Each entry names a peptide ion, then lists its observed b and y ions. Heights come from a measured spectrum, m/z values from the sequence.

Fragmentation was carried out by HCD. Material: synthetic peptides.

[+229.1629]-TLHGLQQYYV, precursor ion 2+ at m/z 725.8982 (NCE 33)
281.150 90 y2
331.218 20 b1
376.237 120 b5^2
440.266 490 b6^2
444.302 60 b2
504.295 999 b7^2
581.361 120 b3
585.827 350 b8^2
638.382 100 b4
667.359 70 b9^2
751.466 160 b5
879.525 150 b6
1007.584 50 b7
1170.647 20 b8

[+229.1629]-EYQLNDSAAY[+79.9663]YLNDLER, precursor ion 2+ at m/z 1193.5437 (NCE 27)
175.119 360 y1
304.162 90 y2
359.213 320 b1
417.246 559 y3
522.276 210 b2
532.273 90 y4
646.315 120 y5
650.335 290 b3
759.400 100 y6
763.419 290 b4
877.462 170 b5
922.463 150 y7
992.489 999 b6
1079.521 130 b7
1150.558 190 b8
1165.493 130 y8
1221.595 160 b9
1236.530 130 y9
1307.567 80 y10
1394.599 729 y11
1464.625 120 b10
1509.626 100 y12
1623.669 120 y13
1736.753 80 y14
1969.842 80 b14

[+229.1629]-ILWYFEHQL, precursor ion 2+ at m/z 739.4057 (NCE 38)
132.102 50 y1
260.160 110 y2
343.254 699 b1
397.219 290 y3
456.338 649 b2
526.262 40 y4
609.829 300 b7^2
642.418 769 b3
673.858 140 b8^2
805.481 959 b4
836.394 20 y6
952.549 559 b5
1081.592 999 b6
1218.651 40 b7